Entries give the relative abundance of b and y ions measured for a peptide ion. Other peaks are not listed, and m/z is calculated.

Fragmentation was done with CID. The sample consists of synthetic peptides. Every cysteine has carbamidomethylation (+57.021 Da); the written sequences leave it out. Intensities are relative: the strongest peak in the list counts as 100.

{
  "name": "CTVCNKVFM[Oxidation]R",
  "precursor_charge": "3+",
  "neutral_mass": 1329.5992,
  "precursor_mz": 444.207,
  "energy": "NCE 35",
  "peaks": [[1009.459, 1, "b8"], [970.460, 1, "y7"], [862.391, 1, "b7"], [810.429, 1, "y6"], [763.323, 5, "b6"], [696.386, 1, "y5"], [635.228, 1, "b5"], [585.792, 34, "y9 2+"], [568.291, 22, "y4"], [535.268, 100, "y8 2+"], [521.185, 3, "b4"], [505.233, 2, "b8 2+"], [485.733, 43, "y7 2+"], [469.223, 49, "y3"], [431.699, 7, "b7 2+"], [405.718, 20, "y6 2+"], [382.165, 4, "b6 2+"], [361.154, 5, "b3"], [348.697, 6, "y5 2+"], [322.154, 4, "y2"], [284.649, 5, "y4 2+"], [262.086, 17, "b2"], [235.115, 4, "y3 2+"], [175.119, 2, "y1"], [161.581, 1, "y2 2+"]]
}

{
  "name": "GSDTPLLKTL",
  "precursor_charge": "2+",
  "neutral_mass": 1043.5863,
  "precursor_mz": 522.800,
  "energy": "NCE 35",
  "peaks": [[987.572, 1, "y9"], [913.499, 20, "b9"], [900.540, 4, "y8"], [812.451, 35, "b8"], [785.513, 13, "y7"], [684.465, 100, "y6"], [684.356, 100, "b7"], [587.413, 2, "y5"], [571.272, 7, "b6"], [494.290, 5, "y9 2+"], [474.329, 13, "y4"], [458.188, 2, "b5"], [457.253, 17, "b9 2+"], [450.774, 5, "y8 2+"], [406.729, 2, "b8 2+"], [393.260, 3, "y7 2+"], [361.245, 77, "y3"], [361.135, 77, "b4"], [294.210, 1, "y5 2+"], [260.088, 3, "b3"], [233.150, 23, "y2"]]
}

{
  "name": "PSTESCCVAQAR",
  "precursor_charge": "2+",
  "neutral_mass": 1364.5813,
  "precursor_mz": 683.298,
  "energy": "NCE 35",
  "peaks": [[1268.536, 16, "y11"], [1191.477, 11, "b11"], [1181.504, 36, "y10"], [1120.440, 12, "b10"], [1080.456, 30, "y9"], [992.381, 10, "b9"], [951.414, 100, "y8"], [921.344, 14, "b8"], [864.381, 55, "y7"], [822.276, 4, "b7"], [704.351, 41, "y6"], [662.245, 6, "b6"], [634.772, 8, "y11 2+"], [591.255, 15, "y10 2+"], [544.320, 19, "y5"], [540.732, 2, "y9 2+"], [502.214, 6, "b5"], [476.210, 5, "y8 2+"], [445.252, 66, "y4"], [432.694, 2, "y7 2+"], [415.182, 16, "b4"], [374.215, 24, "y3"], [286.140, 3, "b3"], [246.156, 12, "y2"]]
}

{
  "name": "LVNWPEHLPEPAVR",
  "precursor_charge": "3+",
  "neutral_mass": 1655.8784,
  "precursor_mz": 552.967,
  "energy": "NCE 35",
  "peaks": [[1215.616, 1, "b10"], [1144.611, 1, "y10"], [1086.573, 1, "b9"], [1047.558, 1, "y9"], [989.520, 1, "b8"], [918.516, 1, "y8"], [876.436, 1, "b7"], [781.457, 1, "y7"], [772.404, 4, "y13 2+"], [741.891, 1, "b13 2+"], [739.377, 1, "b6"], [722.870, 100, "y12 2+"], [692.356, 1, "b12 2+"], [668.373, 8, "y6"], [665.849, 17, "y11 2+"], [656.838, 1, "b11 2+"], [610.335, 1, "b5"], [608.311, 3, "b10 2+"], [572.809, 30, "y10 2+"], [571.320, 1, "y5"], [543.790, 2, "b9 2+"], [524.283, 1, "y9 2+"], [513.282, 4, "b4"], [495.264, 3, "b8 2+"], [459.761, 1, "y8 2+"], [442.277, 4, "y4"], [438.722, 1, "b7 2+"], [391.232, 1, "y7 2+"], [345.224, 1, "y3"], [334.690, 3, "y6 2+"], [327.203, 3, "b3"], [286.164, 1, "y5 2+"], [274.187, 1, "y2"], [221.642, 1, "y4 2+"], [213.160, 5, "b2"], [175.119, 1, "y1"]]
}

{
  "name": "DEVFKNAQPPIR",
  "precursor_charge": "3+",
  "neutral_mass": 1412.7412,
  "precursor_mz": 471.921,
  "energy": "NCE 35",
  "peaks": [[932.447, 5, "b8"], [804.389, 13, "b7"], [795.447, 1, "y7"], [733.352, 1, "b6"], [681.404, 1, "y6"], [649.864, 1, "y11 2+"], [620.322, 1, "b11 2+"], [619.309, 1, "b5"], [610.367, 4, "y5"], [585.343, 87, "y10 2+"], [563.780, 1, "b10 2+"], [535.809, 66, "y9 2+"], [515.254, 2, "b9 2+"], [491.214, 5, "b4"], [482.309, 100, "y4"], [402.698, 7, "b7 2+"], [398.227, 1, "y7 2+"], [385.256, 7, "y3"], [367.179, 1, "b6 2+"], [344.145, 24, "b3"], [341.206, 1, "y6 2+"], [310.158, 1, "b5 2+"], [305.687, 1, "y5 2+"], [288.203, 1, "y2"], [245.077, 50, "b2"], [241.658, 17, "y4 2+"], [175.119, 3, "y1"]]
}

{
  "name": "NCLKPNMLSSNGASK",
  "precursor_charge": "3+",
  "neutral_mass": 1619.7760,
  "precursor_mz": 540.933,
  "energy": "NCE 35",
  "peaks": [[1259.587, 1, "b11"], [1145.544, 1, "b10"], [1105.531, 2, "y11"], [1058.512, 1, "b9"], [1008.478, 1, "y10"], [971.480, 1, "b8"], [894.435, 1, "y9"], [858.396, 13, "b7"], [763.394, 10, "y8"], [753.874, 6, "y14 2+"], [727.356, 2, "b6"], [694.326, 1, "b13 2+"], [673.858, 100, "y13 2+"], [658.808, 1, "b12 2+"], [650.310, 74, "y7"], [617.316, 14, "y12 2+"], [613.313, 1, "b5"], [573.276, 1, "b10 2+"], [563.278, 15, "y6"], [553.269, 5, "y11 2+"], [529.760, 17, "b9 2+"], [516.260, 4, "b4"], [486.244, 22, "b8 2+"], [476.246, 4, "y5"], [447.721, 1, "y9 2+"], [429.702, 14, "b7 2+"], [388.165, 6, "b3"], [382.201, 5, "y8 2+"], [364.181, 1, "b6 2+"], [362.203, 2, "y4"], [325.659, 3, "y7 2+"], [305.182, 1, "y3"], [282.143, 1, "y6 2+"], [275.081, 15, "b2"], [238.627, 1, "y5 2+"], [234.145, 1, "y2"], [153.095, 1, "y3 2+"]]
}

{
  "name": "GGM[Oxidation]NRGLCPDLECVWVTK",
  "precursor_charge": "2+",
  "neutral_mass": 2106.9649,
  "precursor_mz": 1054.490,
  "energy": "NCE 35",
  "peaks": [[1961.867, 3, "b17"], [1860.819, 35, "b16"], [1846.894, 1, "y15"], [1761.751, 25, "b15"], [1732.851, 1, "y14"], [1576.750, 47, "y13"], [1575.671, 56, "b14"], [1519.728, 3, "y12"], [1476.603, 12, "b13"], [1406.644, 22, "y11"], [1316.572, 41, "b12"], [1246.614, 48, "y10"], [1187.530, 17, "b11"], [1149.561, 3, "y9"], [1074.446, 83, "b10"], [1034.534, 100, "y8"], [1025.979, 6, "y17 2+"], [997.468, 8, "y16 2+"], [981.437, 32, "b17 2+"], [959.419, 6, "b9"], [930.913, 49, "b16 2+"], [923.951, 10, "y15 2+"], [921.450, 20, "y7"], [881.379, 37, "b15 2+"], [862.366, 40, "b8"], [792.407, 42, "y6"], [788.879, 22, "y13 2+"], [788.339, 22, "b14 2+"], [760.368, 4, "y12 2+"], [738.805, 9, "b13 2+"], [702.335, 20, "b7"], [658.790, 4, "b12 2+"], [632.377, 11, "y5"], [594.268, 1, "b11 2+"], [589.251, 3, "b6"], [575.284, 2, "y9 2+"], [533.308, 41, "y4"], [532.230, 7, "b5"], [480.213, 1, "b9 2+"], [376.129, 1, "b4"], [347.229, 11, "y3"]]
}

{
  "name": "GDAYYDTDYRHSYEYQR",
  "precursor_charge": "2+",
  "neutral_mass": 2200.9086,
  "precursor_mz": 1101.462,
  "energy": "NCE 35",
  "peaks": [[1958.830, 1, "y14"], [1899.746, 1, "b15"], [1795.767, 1, "y13"], [1736.682, 3, "b14"], [1632.704, 1, "y12"], [1607.640, 1, "b13"], [1517.677, 1, "y11"], [1444.576, 1, "b12"], [1416.629, 1, "y10"], [1357.544, 1, "b11"], [1301.602, 10, "y9"], [1220.485, 3, "b10"], [1138.539, 1, "y8"], [1072.951, 1, "y16 2+"], [1064.384, 1, "b9"], [1015.437, 100, "y15 2+"], [1014.406, 2, "b16 2+"], [982.438, 12, "y7"], [950.376, 1, "b15 2+"], [901.321, 2, "b8"], [898.387, 1, "y13 2+"], [868.845, 1, "b14 2+"], [845.379, 5, "y6"], [816.856, 1, "y12 2+"], [804.323, 1, "b13 2+"], [786.294, 1, "b7"], [759.342, 28, "y11 2+"], [758.347, 2, "y5"], [722.792, 1, "b12 2+"], [708.818, 1, "y10 2+"], [685.246, 1, "b6"], [679.276, 1, "b11 2+"], [651.305, 39, "y9 2+"], [595.283, 1, "y4"], [570.219, 1, "b5"], [569.773, 1, "y8 2+"], [466.241, 5, "y3"], [407.156, 1, "b4"]]
}

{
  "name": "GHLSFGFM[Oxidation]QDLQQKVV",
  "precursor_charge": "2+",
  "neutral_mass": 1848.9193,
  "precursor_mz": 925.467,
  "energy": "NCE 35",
  "peaks": [[1655.846, 3, "y14"], [1633.779, 1, "b14"], [1542.762, 6, "y13"], [1505.684, 6, "b13"], [1455.730, 4, "y12"], [1377.626, 8, "b12"], [1308.662, 8, "y11"], [1251.640, 3, "y10"], [1249.567, 7, "b11"], [1136.483, 8, "b10"], [1104.572, 3, "y9"], [1021.456, 3, "b9"], [957.536, 3, "y8"], [893.397, 42, "b8"], [866.927, 100, "b15 2+"], [829.478, 5, "y7"], [828.427, 5, "y14 2+"], [817.393, 18, "b14 2+"], [771.885, 1, "y13 2+"], [753.346, 7, "b13 2+"], [746.362, 5, "b7"], [728.369, 2, "y12 2+"], [714.451, 5, "y6"], [689.316, 1, "b12 2+"], [626.324, 1, "y10 2+"], [625.287, 1, "b11 2+"], [601.367, 3, "y5"], [599.294, 2, "b6"], [542.272, 3, "b5"], [511.232, 1, "b9 2+"], [479.272, 1, "y8 2+"], [473.308, 2, "y4"], [447.202, 1, "b8 2+"], [395.204, 2, "b4"], [345.250, 2, "y3"], [308.172, 3, "b3"]]
}

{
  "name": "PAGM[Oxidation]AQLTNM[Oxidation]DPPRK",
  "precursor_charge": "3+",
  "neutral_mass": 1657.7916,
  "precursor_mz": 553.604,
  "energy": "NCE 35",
  "peaks": [[1215.615, 1, "y10"], [1162.487, 40, "b11"], [1087.556, 1, "y9"], [1047.460, 1, "b10"], [974.472, 1, "y8"], [900.424, 2, "b9"], [873.425, 2, "y7"], [786.381, 3, "b8"], [781.377, 4, "y14 2+"], [759.382, 2, "y6"], [756.850, 2, "b14 2+"], [745.858, 11, "y13 2+"], [717.347, 4, "y12 2+"], [685.334, 5, "b7"], [643.830, 2, "y11 2+"], [612.346, 3, "y5"], [608.311, 2, "y10 2+"], [572.250, 4, "b6"], [544.282, 11, "y9 2+"], [497.319, 24, "y4"], [487.740, 1, "y8 2+"], [444.191, 3, "b5"], [437.216, 2, "y7 2+"], [400.267, 19, "y3"], [380.195, 1, "y6 2+"], [373.154, 2, "b4"], [303.214, 1, "y2"], [249.163, 100, "y4 2+"], [226.119, 1, "b3"], [200.637, 1, "y3 2+"], [169.097, 1, "b2"]]
}

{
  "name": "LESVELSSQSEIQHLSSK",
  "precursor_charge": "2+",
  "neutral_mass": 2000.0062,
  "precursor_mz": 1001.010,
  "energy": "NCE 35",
  "peaks": [[1854.908, 2, "b17"], [1767.876, 7, "b16"], [1758.887, 2, "y16"], [1680.844, 36, "b15"], [1671.855, 2, "y15"], [1572.786, 18, "y14"], [1567.760, 17, "b14"], [1443.744, 35, "y13"], [1430.701, 8, "b13"], [1330.660, 100, "y12"], [1302.642, 10, "b12"], [1243.628, 63, "y11"], [1189.558, 7, "b11"], [1156.596, 20, "y10"], [1060.516, 6, "b10"], [1028.537, 62, "y9"], [973.484, 8, "b9"], [941.505, 21, "y8"], [927.958, 2, "b17 2+"], [879.947, 68, "y16 2+"], [845.425, 2, "b8"], [836.431, 12, "y15 2+"], [812.462, 36, "y7"], [784.384, 1, "b14 2+"], [758.393, 6, "b7"], [722.376, 10, "y13 2+"], [699.378, 27, "y6"], [671.361, 5, "b6"], [571.320, 32, "y5"], [558.277, 3, "b5"], [514.772, 2, "y9 2+"], [434.261, 17, "y4"], [429.234, 2, "b4"], [330.166, 5, "b3"], [321.177, 14, "y3"]]
}

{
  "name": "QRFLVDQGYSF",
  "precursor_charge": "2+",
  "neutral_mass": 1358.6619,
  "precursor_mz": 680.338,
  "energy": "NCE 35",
  "peaks": [[1231.611, 1, "y10"], [1194.590, 4, "b10"], [1107.558, 74, "b9"], [1075.510, 11, "y9"], [944.495, 19, "b8"], [928.441, 7, "y8"], [887.473, 33, "b7"], [815.357, 14, "y7"], [759.415, 46, "b6"], [716.289, 48, "y6"], [644.388, 98, "b5"], [616.309, 2, "y10 2+"], [601.262, 34, "y5"], [597.799, 100, "b10 2+"], [554.283, 34, "b9 2+"], [545.319, 38, "b4"], [473.203, 9, "y4"], [472.751, 5, "b8 2+"], [444.240, 1, "b7 2+"], [432.235, 4, "b3"], [416.182, 6, "y3"], [380.211, 1, "b6 2+"], [285.167, 8, "b2"], [253.118, 47, "y2"]]
}